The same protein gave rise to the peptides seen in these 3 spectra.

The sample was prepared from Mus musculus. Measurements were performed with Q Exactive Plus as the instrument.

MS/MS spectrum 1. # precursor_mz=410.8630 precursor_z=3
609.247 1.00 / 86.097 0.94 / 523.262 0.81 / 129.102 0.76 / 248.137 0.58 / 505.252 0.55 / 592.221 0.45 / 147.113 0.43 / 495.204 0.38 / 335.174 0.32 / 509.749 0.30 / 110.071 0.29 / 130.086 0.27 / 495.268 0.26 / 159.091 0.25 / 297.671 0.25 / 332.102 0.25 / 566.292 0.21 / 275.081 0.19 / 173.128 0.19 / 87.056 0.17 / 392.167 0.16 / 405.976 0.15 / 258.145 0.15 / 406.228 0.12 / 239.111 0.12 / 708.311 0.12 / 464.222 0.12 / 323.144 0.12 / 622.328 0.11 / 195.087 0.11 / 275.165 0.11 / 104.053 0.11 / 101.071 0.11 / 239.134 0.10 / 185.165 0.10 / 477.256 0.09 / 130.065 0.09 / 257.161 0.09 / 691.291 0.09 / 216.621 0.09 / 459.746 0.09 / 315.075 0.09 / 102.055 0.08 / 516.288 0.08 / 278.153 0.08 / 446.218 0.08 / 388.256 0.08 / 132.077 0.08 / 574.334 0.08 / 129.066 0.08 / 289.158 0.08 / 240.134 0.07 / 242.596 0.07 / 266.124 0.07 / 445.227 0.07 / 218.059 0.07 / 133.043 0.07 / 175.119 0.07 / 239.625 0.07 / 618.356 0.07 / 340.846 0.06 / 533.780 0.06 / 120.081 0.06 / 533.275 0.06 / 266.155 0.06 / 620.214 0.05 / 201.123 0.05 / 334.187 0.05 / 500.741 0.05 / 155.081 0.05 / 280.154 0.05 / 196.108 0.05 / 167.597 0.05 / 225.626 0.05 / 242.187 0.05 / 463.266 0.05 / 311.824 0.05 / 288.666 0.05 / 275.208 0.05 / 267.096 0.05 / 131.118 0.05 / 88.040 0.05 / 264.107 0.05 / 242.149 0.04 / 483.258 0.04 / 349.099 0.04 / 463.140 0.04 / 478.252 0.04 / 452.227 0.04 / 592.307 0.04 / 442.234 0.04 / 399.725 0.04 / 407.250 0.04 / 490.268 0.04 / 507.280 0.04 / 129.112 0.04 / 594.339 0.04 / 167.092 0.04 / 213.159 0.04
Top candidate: AGHGSLVNC[+57.0215]GMK (confidence 99%)
Ion assignments: y1 +K = 147.113 | y2 +M = 278.153 | y3 +G = 335.174 | y4 +C[+57.0215] = 495.204 | y5 +N = 609.247 | y6 +V = 708.311 | b2 +AG = 129.066 | b3 +H = 266.124 | b4 +G = 323.144 | b6 +SL = 523.262 | b7 +V = 622.328 | y1-H2O = 129.102 | y1-NH3 = 130.086 | y5-NH3 = 592.221 | y6-NH3 = 691.291 | b5-H2O = 392.167 | b6-H2O = 505.252 | a2 = 101.071 | a6 = 495.268 | a7 = 594.339 | int(GH-CO) = 167.092 | int(SL-CO) = 173.128 | int(LV-CO) = 185.165 | int(GH) = 195.087 | int(SL) = 201.123 | int(LV) = 213.159 | int(C[+57.0215]G) = 218.059 | int(GSL-H2O) = 240.134 | int(GSL) = 258.145 | int(NC[+57.0215]) = 275.081 | int(NC[+57.0215]G) = 332.102 | int(C[+57.0215]GM) = 349.099 | int(NC[+57.0215]GM) = 463.140 | imm(L/I) = 86.097 | imm(N) = 87.056 | imm(M) = 104.053 | imm(H) = 110.071 | imm(C(cam)) = 133.043

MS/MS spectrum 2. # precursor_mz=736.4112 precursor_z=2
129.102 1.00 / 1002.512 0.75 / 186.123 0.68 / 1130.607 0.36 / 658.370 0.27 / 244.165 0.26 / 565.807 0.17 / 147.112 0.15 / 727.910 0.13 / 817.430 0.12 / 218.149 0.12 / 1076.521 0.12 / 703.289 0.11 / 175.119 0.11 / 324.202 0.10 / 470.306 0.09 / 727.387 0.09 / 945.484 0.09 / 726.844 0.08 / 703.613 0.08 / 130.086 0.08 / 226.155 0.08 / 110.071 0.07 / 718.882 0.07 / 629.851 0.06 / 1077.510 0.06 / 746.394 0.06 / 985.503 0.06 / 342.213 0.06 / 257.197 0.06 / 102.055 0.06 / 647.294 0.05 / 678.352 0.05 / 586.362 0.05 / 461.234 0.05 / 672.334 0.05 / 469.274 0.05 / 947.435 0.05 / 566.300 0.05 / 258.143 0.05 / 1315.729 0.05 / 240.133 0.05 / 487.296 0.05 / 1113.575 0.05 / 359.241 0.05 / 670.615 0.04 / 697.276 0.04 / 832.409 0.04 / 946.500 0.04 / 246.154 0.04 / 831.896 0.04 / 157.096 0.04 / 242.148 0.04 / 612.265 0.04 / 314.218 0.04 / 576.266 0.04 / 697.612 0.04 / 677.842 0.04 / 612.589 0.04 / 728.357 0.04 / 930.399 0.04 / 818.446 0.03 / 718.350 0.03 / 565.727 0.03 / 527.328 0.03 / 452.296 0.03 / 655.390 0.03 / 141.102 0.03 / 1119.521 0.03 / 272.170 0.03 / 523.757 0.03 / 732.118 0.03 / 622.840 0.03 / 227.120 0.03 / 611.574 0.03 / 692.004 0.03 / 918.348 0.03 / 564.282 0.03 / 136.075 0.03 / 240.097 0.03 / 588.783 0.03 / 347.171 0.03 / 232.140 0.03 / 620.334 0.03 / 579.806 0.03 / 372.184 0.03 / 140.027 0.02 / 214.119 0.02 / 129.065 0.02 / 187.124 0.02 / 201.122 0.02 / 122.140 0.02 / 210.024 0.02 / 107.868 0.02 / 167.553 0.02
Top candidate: GVGKKGQAC[+57.0215]VQLAR (confidence 99%)
Ion assignments: y1 +R = 175.119 | y2 +A = 246.154 | y3 +L = 359.241 | y4 +Q = 487.296 | y5 +V = 586.362 | y6 +C[+57.0215] = 746.394 | y7 +A = 817.430 | y8 +Q = 945.484 | y9 +G = 1002.512 | y10 +K = 1130.607 | y10(2+) = 565.807 | y11(2+) +K = 629.851 | y12 +G = 1315.729 | y12(2+) = 658.370 | b2 +GV = 157.096 | b3 +G = 214.119 | b4 +K = 342.213 | b5 +K = 470.306 | b6 +G = 527.328 | b7 +Q = 655.390 | b10 +AC[+57.0215]V = 985.503 | b11 +Q = 1113.575 | b4-H2O = 324.202 | b5-H2O = 452.296 | a2 = 129.102 | a3 = 186.123 | a4 = 314.218 | int(QL) = 242.148 | int(KK) = 257.197 | a3 isotope = 187.124 | y10(2+) isotope = 566.300 | y7 isotope = 818.446 | y8 isotope = 946.500

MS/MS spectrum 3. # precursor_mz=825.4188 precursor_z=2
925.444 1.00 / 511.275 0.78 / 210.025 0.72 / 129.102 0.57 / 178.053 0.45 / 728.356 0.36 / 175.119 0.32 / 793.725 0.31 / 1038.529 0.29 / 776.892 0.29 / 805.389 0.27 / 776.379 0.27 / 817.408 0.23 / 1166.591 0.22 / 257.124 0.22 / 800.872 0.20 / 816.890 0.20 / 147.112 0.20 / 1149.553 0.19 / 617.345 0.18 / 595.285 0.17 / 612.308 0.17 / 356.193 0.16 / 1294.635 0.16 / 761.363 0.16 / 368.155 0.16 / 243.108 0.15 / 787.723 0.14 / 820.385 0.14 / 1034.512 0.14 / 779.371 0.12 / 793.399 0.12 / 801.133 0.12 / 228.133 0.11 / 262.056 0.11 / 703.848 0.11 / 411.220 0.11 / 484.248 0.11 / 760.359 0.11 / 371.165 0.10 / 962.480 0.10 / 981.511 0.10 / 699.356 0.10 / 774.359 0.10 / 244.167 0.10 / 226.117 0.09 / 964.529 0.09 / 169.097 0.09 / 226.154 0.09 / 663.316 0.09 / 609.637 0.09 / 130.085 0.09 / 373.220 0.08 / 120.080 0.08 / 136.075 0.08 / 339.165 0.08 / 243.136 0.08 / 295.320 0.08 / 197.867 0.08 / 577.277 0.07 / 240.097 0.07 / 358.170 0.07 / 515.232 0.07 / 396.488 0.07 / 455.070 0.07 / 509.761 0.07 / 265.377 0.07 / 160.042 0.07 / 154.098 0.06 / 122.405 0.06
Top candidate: LNQQQLPEC[+57.0215]KTYK (confidence 99%)
Ion assignments: y1 +K = 147.112 | y3 +TY = 411.220 | y5 +C[+57.0215]K = 699.356 | y7 +PE = 925.444 | y8 +L = 1038.529 | y9 +Q = 1166.591 | y10 +Q = 1294.635 | b2 +LN = 228.133 | b3 +Q = 356.193 | b4 +Q = 484.248 | b5 +Q = 612.308 | y1-H2O = 129.102 | y1-NH3 = 130.085 | y9-NH3 = 1149.553 | y12-NH3(2+) = 760.359 | b3-NH3 = 339.165 | b5-NH3 = 595.285 | precursor-NH3(2+) = 816.890 | int(NQQ) = 371.165 | int(PEC[+57.0215]K) = 515.232 | imm(Y) = 136.075

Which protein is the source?
28S rRNA (uridine-N(3))-methyltransferase (Spout1, Q3UHX9).

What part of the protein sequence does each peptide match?
GVGKKGQACVQLAR (132-145), AGHGSLVNCGMK (202-213), LNQQQLPECKTYK (232-244).

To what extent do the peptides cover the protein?
Coverage: 39 of 385 residues, 10%.